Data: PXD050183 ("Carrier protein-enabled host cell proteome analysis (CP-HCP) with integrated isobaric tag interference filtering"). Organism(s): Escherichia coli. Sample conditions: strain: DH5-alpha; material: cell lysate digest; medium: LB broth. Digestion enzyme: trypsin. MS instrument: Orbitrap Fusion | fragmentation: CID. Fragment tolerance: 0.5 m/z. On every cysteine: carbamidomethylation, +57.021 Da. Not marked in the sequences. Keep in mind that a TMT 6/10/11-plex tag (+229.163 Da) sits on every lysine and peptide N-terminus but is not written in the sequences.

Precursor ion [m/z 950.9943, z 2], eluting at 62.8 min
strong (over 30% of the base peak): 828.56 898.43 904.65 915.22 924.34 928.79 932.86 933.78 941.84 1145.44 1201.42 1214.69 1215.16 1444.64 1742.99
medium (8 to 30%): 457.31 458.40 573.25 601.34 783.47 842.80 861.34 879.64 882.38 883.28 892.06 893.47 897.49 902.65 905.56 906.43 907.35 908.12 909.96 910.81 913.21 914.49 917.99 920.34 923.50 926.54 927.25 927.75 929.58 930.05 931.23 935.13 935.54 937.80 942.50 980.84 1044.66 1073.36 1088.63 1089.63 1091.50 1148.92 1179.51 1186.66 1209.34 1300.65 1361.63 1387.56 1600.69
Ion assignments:
b(3)	457.31
a(5)	573.25
b(5)	601.34
b(7)	828.56
b(8)-H2O	923.50
precursor-H2O^2+	941.84
y(9)	1073.36
b(9)	1088.63
b(9) iso1	1089.63
b(10)	1145.44
y(10)	1201.42
b(11)-H2O	1214.69
y(11)	1300.65
b(12)	1361.63
y(12)	1387.56
y(13)	1444.64
y(15)	1600.69
Peptide call: AGVGSVQLFGSEYAMR - 0.99
Modified residues: only the fixed ones
Formula: C81[13C]4H134N21[15N]O25S
Monoisotopic mass: 1899.9716 Da
Mass error: +1.3 ppm
Bond coverage: 9 of 15
Source protein: Multidrug resistance protein MdtF (mdtF, Q8X3J5)
Species: Escherichia coli
Measured neutral mass: 1899.974 Da
Termini: one end was not made by the enzyme